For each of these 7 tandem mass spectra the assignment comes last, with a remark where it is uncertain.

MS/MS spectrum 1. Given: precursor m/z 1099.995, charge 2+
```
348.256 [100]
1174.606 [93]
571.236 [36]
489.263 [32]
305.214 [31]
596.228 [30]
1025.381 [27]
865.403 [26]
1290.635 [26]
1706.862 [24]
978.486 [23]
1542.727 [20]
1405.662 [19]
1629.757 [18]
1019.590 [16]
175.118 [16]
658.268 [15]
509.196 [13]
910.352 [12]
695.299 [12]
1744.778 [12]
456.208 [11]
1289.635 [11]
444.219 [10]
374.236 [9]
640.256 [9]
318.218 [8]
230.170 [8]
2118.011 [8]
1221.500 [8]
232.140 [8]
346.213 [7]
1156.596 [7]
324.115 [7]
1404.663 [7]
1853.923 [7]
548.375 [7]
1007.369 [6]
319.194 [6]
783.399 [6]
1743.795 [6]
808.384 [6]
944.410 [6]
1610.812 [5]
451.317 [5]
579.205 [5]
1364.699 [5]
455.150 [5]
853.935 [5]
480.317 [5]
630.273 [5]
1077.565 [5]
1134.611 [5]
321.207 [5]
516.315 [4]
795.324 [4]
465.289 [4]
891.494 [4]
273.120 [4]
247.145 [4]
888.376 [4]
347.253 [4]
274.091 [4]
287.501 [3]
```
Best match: [+304.2071]-C[+47.9847]DSHDDPVLGLVSGQC[+45.9877]R (0.40)
Peak assignments:
```
348.256 [100] unknown
1174.606 [93] y11
571.236 [36] b2
489.263 [32] unknown
305.214 [31] cleaved tag
596.228 [30] y5
1025.381 [27] b6
865.403 [26] y8
1290.635 [26] unknown
1706.862 [24] unknown
978.486 [23] y9
1542.727 [20] unknown
1405.662 [19] unknown
1629.757 [18] unknown
1019.590 [16] unknown
175.118 [16] y1
658.268 [15] b3
509.196 [13] y4
910.352 [12] b5
695.299 [12] y6
1744.778 [12] unknown
456.208 [11] b1
1289.635 [11] y12
444.219 [10] unknown
374.236 [9] unknown
640.256 [9] b3-H2O
318.218 [8] unknown
230.170 [8] unknown
2118.011 [8] unknown
1221.500 [8] b8
232.140 [8] unknown
346.213 [7] unknown
1156.596 [7] y11-H2O
324.115 [7] y2
1404.663 [7] y13
1853.923 [7] unknown
548.375 [7] unknown
1007.369 [6] b6-H2O
319.194 [6] unknown
783.399 [6] unknown
1743.795 [6] unknown
808.384 [6] y7
944.410 [6] unknown
1610.812 [5] unknown
451.317 [5] unknown
579.205 [5] y5-NH3
1364.699 [5] unknown
455.150 [5] DSHD internal
853.935 [5] unknown
480.317 [5] PVLGL internal
630.273 [5] a3
1077.565 [5] unknown
1134.611 [5] unknown
321.207 [5] unknown
516.315 [4] unknown
795.324 [4] b4
465.289 [4] unknown
891.494 [4] unknown
273.120 [4] SGQ internal
247.145 [4] unknown
888.376 [4] unknown
347.253 [4] unknown
274.091 [4] unknown
287.501 [3] unknown
```

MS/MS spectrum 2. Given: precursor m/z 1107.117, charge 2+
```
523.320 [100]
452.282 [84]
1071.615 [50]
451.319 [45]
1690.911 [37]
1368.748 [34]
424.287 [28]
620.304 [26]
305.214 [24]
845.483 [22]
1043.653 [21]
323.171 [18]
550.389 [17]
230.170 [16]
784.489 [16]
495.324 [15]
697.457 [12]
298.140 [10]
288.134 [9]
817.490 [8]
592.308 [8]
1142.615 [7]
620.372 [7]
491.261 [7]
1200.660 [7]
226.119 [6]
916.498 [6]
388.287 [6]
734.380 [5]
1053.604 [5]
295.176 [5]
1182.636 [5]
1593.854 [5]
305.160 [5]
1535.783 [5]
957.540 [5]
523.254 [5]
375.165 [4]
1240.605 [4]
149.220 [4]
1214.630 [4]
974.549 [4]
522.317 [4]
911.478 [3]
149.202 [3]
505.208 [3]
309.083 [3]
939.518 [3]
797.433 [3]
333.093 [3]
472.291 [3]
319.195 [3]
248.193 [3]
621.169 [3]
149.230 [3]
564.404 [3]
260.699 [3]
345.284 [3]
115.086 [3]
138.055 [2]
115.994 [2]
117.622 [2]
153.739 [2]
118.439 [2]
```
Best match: [+304.2071]-FAPPQPAEPW[+3.9949]SFVK[+304.2071] (0.90)
Calculated monoisotopic mass: 2212.2178 Da
Peak assignments:
```
523.320 [100] b2
452.282 [84] b1
1071.615 [50] y6
451.319 [45] y1
1690.911 [37] y12
1368.748 [34] y9
424.287 [28] a1
620.304 [26] PPQPAE internal
305.214 [24] cleaved tag
845.483 [22] b5
1043.653 [21] unknown
323.171 [18] PPQ internal
550.389 [17] y2
230.170 [16] unknown
784.489 [16] y4
495.324 [15] a2
697.457 [12] y3
298.140 [10] PAE internal
288.134 [9] PW[+3.9949] internal
817.490 [8] a5
592.308 [8] unknown
1142.615 [7] b8
620.372 [7] b3
491.261 [7] PPQPA internal
1200.660 [7] y7
226.119 [6] PQ internal
916.498 [6] unknown
388.287 [6] unknown
734.380 [5] unknown
1053.604 [5] y6-H2O
295.176 [5] unknown
1182.636 [5] y7-H2O
1593.854 [5] y11
305.160 [5] unknown
1535.783 [5] unknown
957.540 [5] y5-NH3
523.254 [5] PQPAE internal
375.165 [4] PW[+3.9949]S internal
1240.605 [4] unknown
149.220 [4] unknown
1214.630 [4] unknown
974.549 [4] unknown
522.317 [4] unknown
911.478 [3] unknown
149.202 [3] unknown
505.208 [3] unknown
309.083 [3] unknown
939.518 [3] unknown
797.433 [3] y11^2
333.093 [3] unknown
472.291 [3] unknown
319.195 [3] unknown
248.193 [3] unknown
621.169 [3] unknown
149.230 [3] unknown
564.404 [3] unknown
260.699 [3] unknown
345.284 [3] unknown
115.086 [3] unknown
138.055 [2] unknown
115.994 [2] unknown
117.622 [2] unknown
153.739 [2] unknown
118.439 [2] unknown
```

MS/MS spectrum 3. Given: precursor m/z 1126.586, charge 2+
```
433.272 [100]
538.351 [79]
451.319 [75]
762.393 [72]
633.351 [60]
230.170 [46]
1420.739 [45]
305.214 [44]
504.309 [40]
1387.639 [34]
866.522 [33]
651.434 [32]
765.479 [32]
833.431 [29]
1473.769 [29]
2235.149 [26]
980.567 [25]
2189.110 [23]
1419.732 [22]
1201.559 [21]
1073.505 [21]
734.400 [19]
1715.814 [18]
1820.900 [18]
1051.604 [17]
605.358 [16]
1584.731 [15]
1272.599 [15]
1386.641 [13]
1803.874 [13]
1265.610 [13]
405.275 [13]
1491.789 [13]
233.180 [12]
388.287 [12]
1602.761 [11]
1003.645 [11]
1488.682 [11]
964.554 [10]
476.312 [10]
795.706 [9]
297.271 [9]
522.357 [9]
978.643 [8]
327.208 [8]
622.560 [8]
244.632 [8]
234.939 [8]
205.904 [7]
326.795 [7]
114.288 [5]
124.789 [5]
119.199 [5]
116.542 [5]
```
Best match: [+304.2071]-QAEEAE[-18.0106]EQANTNLSK[+304.2071] (0.45); [+304.2071]-QAEEAEE[-18.0106]QANTNLSK[+304.2071] (0.45)
Peak assignments for the leading candidate:
```
433.272 [100] b1
538.351 [79] y2
451.319 [75] y1
762.393 [72] b4
633.351 [60] b3
230.170 [46] unknown
1420.739 [45] unknown
305.214 [44] cleaved tag
504.309 [40] b2
1387.639 [34] unknown
866.522 [33] y5
651.434 [32] y3
765.479 [32] y4
833.431 [29] b5
1473.769 [29] unknown
2235.149 [26] unknown
980.567 [25] y6
2189.110 [23] unknown
1419.732 [22] y10
1201.559 [21] b8
1073.505 [21] b7
734.400 [19] a4
1715.814 [18] unknown
1820.900 [18] unknown
1051.604 [17] y7
605.358 [16] a3
1584.731 [15] unknown
1272.599 [15] b9
1386.641 [13] b10
1803.874 [13] unknown
1265.610 [13] unknown
405.275 [13] a1
1491.789 [13] unknown
233.180 [12] unknown
388.287 [12] unknown
1602.761 [11] unknown
1003.645 [11] unknown
1488.682 [11] unknown
964.554 [10] unknown
476.312 [10] a2
795.706 [9] unknown
297.271 [9] unknown
522.357 [9] unknown
978.643 [8] unknown
327.208 [8] unknown
622.560 [8] unknown
244.632 [8] unknown
234.939 [8] unknown
205.904 [7] unknown
326.795 [7] unknown
114.288 [5] unknown
124.789 [5] unknown
119.199 [5] unknown
116.542 [5] unknown
```

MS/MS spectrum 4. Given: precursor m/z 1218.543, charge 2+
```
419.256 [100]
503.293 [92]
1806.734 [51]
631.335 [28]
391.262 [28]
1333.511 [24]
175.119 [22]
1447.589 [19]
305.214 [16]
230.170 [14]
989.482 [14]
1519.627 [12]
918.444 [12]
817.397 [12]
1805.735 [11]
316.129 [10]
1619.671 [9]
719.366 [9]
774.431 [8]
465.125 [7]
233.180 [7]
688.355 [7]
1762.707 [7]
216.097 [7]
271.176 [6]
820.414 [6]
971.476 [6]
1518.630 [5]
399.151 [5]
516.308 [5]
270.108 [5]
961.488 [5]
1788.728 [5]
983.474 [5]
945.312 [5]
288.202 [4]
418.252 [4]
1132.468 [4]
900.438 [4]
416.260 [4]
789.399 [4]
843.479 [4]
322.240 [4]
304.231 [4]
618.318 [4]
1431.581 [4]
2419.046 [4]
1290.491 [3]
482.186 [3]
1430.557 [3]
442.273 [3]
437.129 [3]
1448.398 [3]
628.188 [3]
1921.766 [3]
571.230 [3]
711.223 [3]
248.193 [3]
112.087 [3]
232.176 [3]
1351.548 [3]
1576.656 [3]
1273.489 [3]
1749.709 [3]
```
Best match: [+304.2071]-NPDGETAPW[+31.9898]C[+45.9877]YTTDSQLR (0.40)
Peak assignments:
```
419.256 [100] b1
503.293 [92] y4
1806.734 [51] unknown
631.335 [28] b3
391.262 [28] a1
1333.511 [24] y10-NH3
175.119 [22] y1
1447.589 [19] y11
305.214 [16] cleaved tag
230.170 [14] unknown
989.482 [14] b7
1519.627 [12] unknown
918.444 [12] b6
817.397 [12] b5
1805.735 [11] y15
316.129 [10] PW[+31.9898] internal
1619.671 [9] y13
719.366 [9] y6
774.431 [8] unknown
465.125 [7] PW[+31.9898]C[+45.9877] internal
233.180 [7] unknown
688.355 [7] b4
1762.707 [7] unknown
216.097 [7] SQ internal
271.176 [6] y2-NH3
820.414 [6] y7
971.476 [6] b7-H2O
1518.630 [5] y12
399.151 [5] PDGE internal
516.308 [5] b2
270.108 [5] PDG internal
961.488 [5] a7
1788.728 [5] y15-NH3
983.474 [5] y8
945.312 [5] unknown
288.202 [4] y2
418.252 [4] unknown
1132.468 [4] y9
900.438 [4] b6-H2O
416.260 [4] y3
789.399 [4] a5
843.479 [4] unknown
322.240 [4] unknown
304.231 [4] unknown
618.318 [4] y5
1431.581 [4] unknown
2419.046 [4] unknown
1290.491 [3] unknown
482.186 [3] unknown
1430.557 [3] y11-NH3
442.273 [3] unknown
437.129 [3] unknown
1448.398 [3] unknown
628.188 [3] PW[+31.9898]C[+45.9877]Y internal
1921.766 [3] unknown
571.230 [3] PDGETA internal
711.223 [3] unknown
248.193 [3] unknown
112.087 [3] Imm-R-NH3
232.176 [3] unknown
1351.548 [3] unknown
1576.656 [3] unknown
1273.489 [3] unknown
1749.709 [3] unknown
```

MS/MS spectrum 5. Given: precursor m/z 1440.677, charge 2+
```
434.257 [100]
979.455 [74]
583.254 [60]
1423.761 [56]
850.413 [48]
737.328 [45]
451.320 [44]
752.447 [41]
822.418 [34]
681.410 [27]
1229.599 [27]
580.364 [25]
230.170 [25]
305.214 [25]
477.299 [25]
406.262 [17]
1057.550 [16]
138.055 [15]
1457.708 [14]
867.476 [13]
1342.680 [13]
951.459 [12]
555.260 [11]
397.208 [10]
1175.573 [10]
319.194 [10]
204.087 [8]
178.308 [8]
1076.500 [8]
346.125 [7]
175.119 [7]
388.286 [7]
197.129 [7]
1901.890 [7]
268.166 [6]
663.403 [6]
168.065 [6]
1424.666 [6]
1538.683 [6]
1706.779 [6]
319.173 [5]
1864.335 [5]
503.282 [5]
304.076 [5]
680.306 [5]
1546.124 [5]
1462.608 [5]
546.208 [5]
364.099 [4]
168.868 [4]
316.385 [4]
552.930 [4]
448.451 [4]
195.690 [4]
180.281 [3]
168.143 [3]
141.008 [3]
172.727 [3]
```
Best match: [+304.2071]-EC[+45.9877]PGIEPVC[+45.9877]VDLGDW[+3.9949]DATEK[+304.2071] (0.40)
Peak assignments:
```
434.257 [100] b1
979.455 [74] b6
583.254 [60] b2
1423.761 [56] unknown
850.413 [48] b5
737.328 [45] b4
451.320 [44] y1
752.447 [41] y4
822.418 [34] a5
681.410 [27] y3
1229.599 [27] y8
580.364 [25] y2
230.170 [25] unknown
305.214 [25] cleaved tag
477.299 [25] unknown
406.262 [17] a1
1057.550 [16] y6
138.055 [15] unknown
1457.708 [14] y10
867.476 [13] y5
1342.680 [13] y9
951.459 [12] y14^2
555.260 [11] a2
397.208 [10] PGIE internal
1175.573 [10] b8
319.194 [10] unknown
204.087 [8] unknown
178.308 [8] unknown
1076.500 [8] b7
346.125 [7] PVC[+45.9877] internal
175.119 [7] unknown
388.286 [7] unknown
197.129 [7] PV internal
1901.890 [7] y14
268.166 [6] PGI internal
663.403 [6] y3-H2O
168.065 [6] unknown
1424.666 [6] unknown
1538.683 [6] unknown
1706.779 [6] unknown
319.173 [5] unknown
1864.335 [5] unknown
503.282 [5] unknown
304.076 [5] C[+45.9877]PG internal
680.306 [5] b3
1546.124 [5] unknown
1462.608 [5] unknown
546.208 [5] unknown
364.099 [4] C[+45.9877]VD internal
168.868 [4] unknown
316.385 [4] unknown
552.930 [4] unknown
448.451 [4] unknown
195.690 [4] unknown
180.281 [3] unknown
168.143 [3] unknown
141.008 [3] unknown
172.727 [3] unknown
```

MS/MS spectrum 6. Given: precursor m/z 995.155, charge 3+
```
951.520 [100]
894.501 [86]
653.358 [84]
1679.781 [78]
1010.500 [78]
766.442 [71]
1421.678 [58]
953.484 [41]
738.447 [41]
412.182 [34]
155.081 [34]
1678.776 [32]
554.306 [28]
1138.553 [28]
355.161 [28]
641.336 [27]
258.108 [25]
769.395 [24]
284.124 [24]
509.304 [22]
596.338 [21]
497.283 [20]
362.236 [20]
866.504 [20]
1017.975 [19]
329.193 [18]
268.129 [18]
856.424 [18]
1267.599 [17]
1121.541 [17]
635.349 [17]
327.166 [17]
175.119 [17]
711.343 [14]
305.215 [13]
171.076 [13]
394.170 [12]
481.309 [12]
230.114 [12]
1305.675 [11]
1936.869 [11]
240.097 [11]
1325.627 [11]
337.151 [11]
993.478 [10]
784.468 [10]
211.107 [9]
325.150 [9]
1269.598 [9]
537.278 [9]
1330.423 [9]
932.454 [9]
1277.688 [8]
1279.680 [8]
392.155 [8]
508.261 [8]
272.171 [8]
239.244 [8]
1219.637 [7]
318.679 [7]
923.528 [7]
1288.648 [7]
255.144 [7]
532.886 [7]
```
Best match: [+304.2071]-GFSGLQGPP[+15.9949]GSP[+15.9949]GSPGEQGPSGASGPAGPR (0.70); [+304.2071]-GFSGLQGP[+15.9949]PGSP[+15.9949]GSPGEQGPSGASGPAGPR (0.05)
Peak assignments for the leading candidate:
```
951.520 [100] b7
894.501 [86] b6
653.358 [84] b4
1679.781 [78] unknown
1010.500 [78] y12
766.442 [71] b5
1421.678 [58] y16
953.484 [41] y11
738.447 [41] a5
412.182 [34] PGEQ internal
155.081 [34] GP internal
1678.776 [32] y19
554.306 [28] y6
1138.553 [28] y13
355.161 [28] PP[+15.9949]GS internal
641.336 [27] y7
258.108 [25] EQ internal
769.395 [24] y9
284.124 [24] PGE internal
509.304 [22] b2
596.338 [21] b3
497.283 [20] y5
362.236 [20] b1
866.504 [20] a6
1017.975 [19] unknown
329.193 [18] y3
268.129 [18] GPP[+15.9949] internal
856.424 [18] y10
1267.599 [17] y14
1121.541 [17] y13-NH3
635.349 [17] b4-H2O
327.166 [17] unknown
175.119 [17] y1
711.343 [14] y16^2
305.215 [13] cleaved tag
171.076 [13] P[+15.9949]G internal
394.170 [12] unknown
481.309 [12] a2
230.114 [12] EQ-CO internal
1305.675 [11] b11
1936.869 [11] unknown
240.097 [11] EQ-H2O internal
1325.627 [11] unknown
337.151 [11] unknown
993.478 [10] y12-NH3
784.468 [10] unknown
211.107 [9] PP[+15.9949] internal
325.150 [9] GPP[+15.9949]G internal
1269.598 [9] unknown
537.278 [9] y6-NH3
1330.423 [9] unknown
932.454 [9] unknown
1277.688 [8] a11
1279.680 [8] unknown
392.155 [8] unknown
508.261 [8] unknown
272.171 [8] y2
239.244 [8] unknown
1219.637 [7] unknown
318.679 [7] unknown
923.528 [7] a7
1288.648 [7] b11-NH3
255.144 [7] y2-NH3
532.886 [7] unknown
```

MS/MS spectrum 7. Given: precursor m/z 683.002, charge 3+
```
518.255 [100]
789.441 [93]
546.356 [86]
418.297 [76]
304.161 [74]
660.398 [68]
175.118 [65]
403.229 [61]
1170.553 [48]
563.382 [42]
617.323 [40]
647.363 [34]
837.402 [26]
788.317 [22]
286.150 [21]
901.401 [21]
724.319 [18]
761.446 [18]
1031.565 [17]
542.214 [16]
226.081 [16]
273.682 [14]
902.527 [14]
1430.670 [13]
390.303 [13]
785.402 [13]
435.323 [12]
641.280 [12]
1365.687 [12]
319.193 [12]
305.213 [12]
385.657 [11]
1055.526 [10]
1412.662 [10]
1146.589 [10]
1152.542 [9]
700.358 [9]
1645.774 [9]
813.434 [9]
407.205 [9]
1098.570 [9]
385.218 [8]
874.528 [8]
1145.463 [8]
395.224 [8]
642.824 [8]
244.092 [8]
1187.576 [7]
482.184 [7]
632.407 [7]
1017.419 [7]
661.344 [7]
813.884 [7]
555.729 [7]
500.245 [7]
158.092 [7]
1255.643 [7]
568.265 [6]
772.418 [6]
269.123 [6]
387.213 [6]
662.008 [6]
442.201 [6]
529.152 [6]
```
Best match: [+304.2071]-LQNEIEDLM[+15.9949]VDVER and an aluminium ion in place of three protons (+23.958 Da), position not fixed by the fragments (0.90)
Peak assignments:
```
518.255 [100] unknown
789.441 [93] b4
546.356 [86] b2
418.297 [76] b1
304.161 [74] y2
660.398 [68] b3
175.118 [65] y1
403.229 [61] y3
1170.553 [48] unknown
563.382 [42] unknown
617.323 [40] unknown
647.363 [34] unknown
837.402 [26] y7-CH4SO
788.317 [22] y6
286.150 [21] y2-H2O
901.401 [21] y7
724.319 [18] y6-CH4SO
761.446 [18] a4
1031.565 [17] b6
542.214 [16] y4
226.081 [16] NE-H2O internal
273.682 [14] unknown
902.527 [14] b5
1430.670 [13] unknown
390.303 [13] a1
785.402 [13] unknown
435.323 [12] unknown
641.280 [12] y5
1365.687 [12] unknown
319.193 [12] unknown
305.213 [12] cleaved tag
385.657 [11] y6-H2O^2
1055.526 [10] unknown
1412.662 [10] unknown
1146.589 [10] b7
1152.542 [9] unknown
700.358 [9] unknown
1645.774 [9] unknown
813.434 [9] unknown
407.205 [9] unknown
1098.570 [9] unknown
385.218 [8] y3-H2O
874.528 [8] a5
1145.463 [8] y9
395.224 [8] unknown
642.824 [8] unknown
244.092 [8] NE internal
1187.576 [7] unknown
482.184 [7] unknown
632.407 [7] a3
1017.419 [7] unknown
661.344 [7] unknown
813.884 [7] unknown
555.729 [7] unknown
500.245 [7] unknown
158.092 [7] y1-NH3
1255.643 [7] unknown
568.265 [6] unknown
772.418 [6] b4-NH3
269.123 [6] unknown
387.213 [6] unknown
662.008 [6] unknown
442.201 [6] y7-H2O^2
529.152 [6] unknown
```

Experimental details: Organism(s): Mus musculus. The sample was digested using trypsin. The instrument was Orbitrap Fusion Lumos.